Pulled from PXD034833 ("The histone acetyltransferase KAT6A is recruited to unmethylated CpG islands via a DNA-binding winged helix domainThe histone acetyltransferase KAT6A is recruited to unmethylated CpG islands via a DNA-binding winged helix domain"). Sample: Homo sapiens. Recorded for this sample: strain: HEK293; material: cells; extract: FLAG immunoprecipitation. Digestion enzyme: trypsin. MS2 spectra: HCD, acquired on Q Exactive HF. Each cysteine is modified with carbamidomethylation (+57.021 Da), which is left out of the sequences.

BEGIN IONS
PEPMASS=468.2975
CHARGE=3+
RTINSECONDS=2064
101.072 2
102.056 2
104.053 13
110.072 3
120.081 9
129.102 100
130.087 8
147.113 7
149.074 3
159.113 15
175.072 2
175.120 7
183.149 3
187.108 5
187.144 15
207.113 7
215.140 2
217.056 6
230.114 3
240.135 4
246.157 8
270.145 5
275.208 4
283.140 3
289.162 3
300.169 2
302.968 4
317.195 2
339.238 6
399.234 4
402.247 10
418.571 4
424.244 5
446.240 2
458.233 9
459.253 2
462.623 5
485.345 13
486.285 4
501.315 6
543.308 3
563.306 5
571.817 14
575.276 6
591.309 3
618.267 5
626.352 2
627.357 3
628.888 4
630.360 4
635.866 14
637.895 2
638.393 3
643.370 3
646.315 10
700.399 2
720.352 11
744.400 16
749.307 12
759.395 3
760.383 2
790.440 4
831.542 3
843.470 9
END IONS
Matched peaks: {"101.072": "immonium Q", "120.081": "b2-H2O 2+", "129.102": "y1-H2O", "130.087": "y1-NH3", "147.113": "y1", "240.135": "b2-NH3", "275.208": "y2", "459.253": "b4", "462.623": "precursor-NH3 3+", "485.345": "y4", "626.352": "b6-NH3", "628.888": "b11 2+", "637.895": "y11 2+", "638.393": "y11 2+ M+1", "643.370": "b6", "790.440": "b7", "831.542": "y7"}
Match: KQTTLAFKPIKK, very strong, 99%
Monoisotopic mass: 1401.8708 Da
Matched intensity: 38%
Bond coverage: 8 of 11
Protein match: DNA topoisomerase 2-alpha (TOP2A, P11388)
Measured neutral mass: 1401.871 Da
Probably mixed in: MKGNKVNEVLNR, 3+, precursor 467.93. Ions: y1 175.120, y2 289.162, y3 402.247, y4 501.315, y6 744.400, y7 843.470